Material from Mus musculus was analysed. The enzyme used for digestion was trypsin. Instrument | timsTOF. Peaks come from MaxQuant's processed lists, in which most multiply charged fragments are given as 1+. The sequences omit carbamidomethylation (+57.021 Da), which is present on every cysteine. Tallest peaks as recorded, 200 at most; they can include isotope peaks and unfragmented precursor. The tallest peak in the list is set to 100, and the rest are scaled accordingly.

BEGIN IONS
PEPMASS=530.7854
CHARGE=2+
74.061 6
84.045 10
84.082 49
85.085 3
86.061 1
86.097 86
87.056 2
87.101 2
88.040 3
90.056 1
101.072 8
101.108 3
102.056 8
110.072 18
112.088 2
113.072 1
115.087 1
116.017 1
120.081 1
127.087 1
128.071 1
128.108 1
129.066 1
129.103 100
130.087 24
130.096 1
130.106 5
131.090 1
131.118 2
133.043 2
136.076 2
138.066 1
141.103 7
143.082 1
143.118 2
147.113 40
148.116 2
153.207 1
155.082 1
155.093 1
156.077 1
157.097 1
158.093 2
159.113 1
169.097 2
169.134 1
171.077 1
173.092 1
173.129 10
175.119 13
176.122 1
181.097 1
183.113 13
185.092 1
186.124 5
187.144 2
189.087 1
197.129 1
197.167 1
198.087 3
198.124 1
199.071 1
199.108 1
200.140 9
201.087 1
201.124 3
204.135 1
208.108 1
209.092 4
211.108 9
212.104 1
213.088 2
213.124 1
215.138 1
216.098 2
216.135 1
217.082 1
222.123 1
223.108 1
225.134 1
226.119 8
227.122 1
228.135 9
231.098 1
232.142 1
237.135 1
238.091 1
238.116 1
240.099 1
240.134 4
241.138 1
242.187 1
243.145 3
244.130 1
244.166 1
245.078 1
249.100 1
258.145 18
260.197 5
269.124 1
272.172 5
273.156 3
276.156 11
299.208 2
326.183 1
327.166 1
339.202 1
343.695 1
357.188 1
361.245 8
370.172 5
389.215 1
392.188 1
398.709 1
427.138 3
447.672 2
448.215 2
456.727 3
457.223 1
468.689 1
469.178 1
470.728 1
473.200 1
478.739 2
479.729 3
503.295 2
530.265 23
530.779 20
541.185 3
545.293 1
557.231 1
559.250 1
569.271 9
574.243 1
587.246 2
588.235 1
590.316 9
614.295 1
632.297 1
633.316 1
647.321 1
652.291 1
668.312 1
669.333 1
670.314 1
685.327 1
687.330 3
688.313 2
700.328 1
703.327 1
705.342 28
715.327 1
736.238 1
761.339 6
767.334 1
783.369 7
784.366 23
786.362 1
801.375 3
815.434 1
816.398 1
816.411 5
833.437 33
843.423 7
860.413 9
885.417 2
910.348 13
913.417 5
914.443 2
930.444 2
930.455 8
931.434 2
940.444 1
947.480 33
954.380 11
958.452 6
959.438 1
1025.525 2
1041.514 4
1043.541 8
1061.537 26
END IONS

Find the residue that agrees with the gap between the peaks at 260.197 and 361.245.
The observed gap, 101.048, agrees with the residue mass of threonine (T), 101.048.

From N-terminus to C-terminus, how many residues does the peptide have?
9 residues long.

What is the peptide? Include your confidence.
LNKDNDTLK, 0.99

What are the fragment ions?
{"147.11": "y1", "260.20": "y2", "361.25": "y3", "590.32": "y5", "705.34": "y6", "833.44": "y7", "947.48": "y8", "228.14": "b2", "700.33": "b6", "801.38": "b7", "129.10": "y1-H2O", "130.09": "y1-NH3", "242.19": "y2-H2O", "687.33": "y6-H2O", "688.31": "y6-NH3", "815.43": "y7-H2O", "816.41": "y7-NH3", "930.46": "y8-NH3", "211.11": "b2-NH3", "339.20": "b3-NH3", "783.37": "b7-H2O", "392.19": "b7-H2O²⁺", "200.14": "a2", "473.20": "internal KDND", "74.06": "Imm-T", "84.08": "Imm-K-NH3", "86.10": "Imm-L/I", "87.06": "Imm-N", "88.04": "Imm-D", "101.11": "Imm-K", "85.09": "Imm-K-NH3 isotope", "87.10": "Imm-L/I isotope", "130.11": "y1-H2O isotope", "131.09": "y1-NH3 isotope", "148.12": "y1 isotope"}

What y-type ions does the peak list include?
y1, y2, y3, y5, y6, y7 and y8.

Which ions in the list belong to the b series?
b2, b6 and b7.

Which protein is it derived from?
Golgi reassembly-stacking protein 2 (Gorasp2, Q99JX3), residues 48 to 56.